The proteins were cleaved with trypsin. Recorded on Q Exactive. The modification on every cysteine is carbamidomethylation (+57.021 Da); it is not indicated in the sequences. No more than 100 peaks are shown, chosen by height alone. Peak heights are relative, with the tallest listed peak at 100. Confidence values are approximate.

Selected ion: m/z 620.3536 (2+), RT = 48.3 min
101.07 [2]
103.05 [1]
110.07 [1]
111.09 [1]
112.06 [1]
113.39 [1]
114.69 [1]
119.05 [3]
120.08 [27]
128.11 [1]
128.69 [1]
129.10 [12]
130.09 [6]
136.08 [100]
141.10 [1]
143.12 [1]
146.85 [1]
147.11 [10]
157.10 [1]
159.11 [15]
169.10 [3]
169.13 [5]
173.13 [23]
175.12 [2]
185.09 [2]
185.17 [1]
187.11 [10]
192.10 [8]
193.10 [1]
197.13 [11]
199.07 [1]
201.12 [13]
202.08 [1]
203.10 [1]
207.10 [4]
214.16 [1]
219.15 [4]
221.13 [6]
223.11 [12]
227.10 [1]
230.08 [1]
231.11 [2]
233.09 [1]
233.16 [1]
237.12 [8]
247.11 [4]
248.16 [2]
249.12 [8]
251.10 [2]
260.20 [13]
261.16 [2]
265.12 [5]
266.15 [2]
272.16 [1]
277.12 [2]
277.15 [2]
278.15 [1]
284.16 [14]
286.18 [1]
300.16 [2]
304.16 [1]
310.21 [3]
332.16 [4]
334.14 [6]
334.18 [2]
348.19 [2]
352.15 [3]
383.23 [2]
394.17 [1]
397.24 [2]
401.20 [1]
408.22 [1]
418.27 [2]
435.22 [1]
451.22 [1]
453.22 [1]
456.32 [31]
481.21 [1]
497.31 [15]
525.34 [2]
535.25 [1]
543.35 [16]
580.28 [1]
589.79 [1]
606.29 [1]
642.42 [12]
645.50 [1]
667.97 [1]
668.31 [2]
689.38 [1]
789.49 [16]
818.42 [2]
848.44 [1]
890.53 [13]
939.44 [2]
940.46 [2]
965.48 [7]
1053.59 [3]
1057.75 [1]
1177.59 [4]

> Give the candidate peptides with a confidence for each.
VSYTFVSPVIK [0.99]

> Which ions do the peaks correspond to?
[(147.11, "y1"), (260.20, "y2"), (456.32, "y4"), (543.35, "y5"), (642.42, "y6"), (789.49, "y7"), (890.53, "y8"), (1053.59, "y9"), (187.11, "b2"), (451.22, "b4"), (129.10, "y1-H2O"), (130.09, "y1-NH3"), (525.34, "y5-H2O"), (169.10, "b2-H2O"), (332.16, "b3-H2O"), (159.11, "a2"), (157.10, "int(SP-CO)"), (169.13, "int(PV-CO)"), (185.09, "int(SP)"), (197.13, "int(PV)"), (221.13, "int(TF-CO)"), (223.11, "int(SY-CO)"), (231.11, "int(TF-H2O)"), (233.09, "int(SY-H2O)"), (237.12, "int(YT-CO)"), (247.11, "int(YT-H2O)"), (249.12, "int(TF)"), (251.10, "int(SY)"), (265.12, "int(YT)"), (266.15, "int(VSP-H2O)"), (284.16, "int(VSP)"), (310.21, "int(PVI)"), (334.14, "int(SYT-H2O)"), (334.18, "int(FVS)"), (348.19, "int(TFV)"), (352.15, "int(SYT)"), (383.23, "int(VSPV)"), (397.24, "int(SPVI)"), (435.22, "int(TFVS)"), (120.08, "immonium F"), (136.08, "immonium Y")]

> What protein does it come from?
Uncharacterized protein (FUT82_14460, A0A0B7GZG6, Treponema phagedenis), residues 170 to 180.

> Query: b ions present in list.
b2 and b4.

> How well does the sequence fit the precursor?
Calc. m/z 620.3528, error +1.3 ppm.

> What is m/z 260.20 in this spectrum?
m/z 260.20 is assigned as y2, that is, the last 2 residues (IK), charge 1+.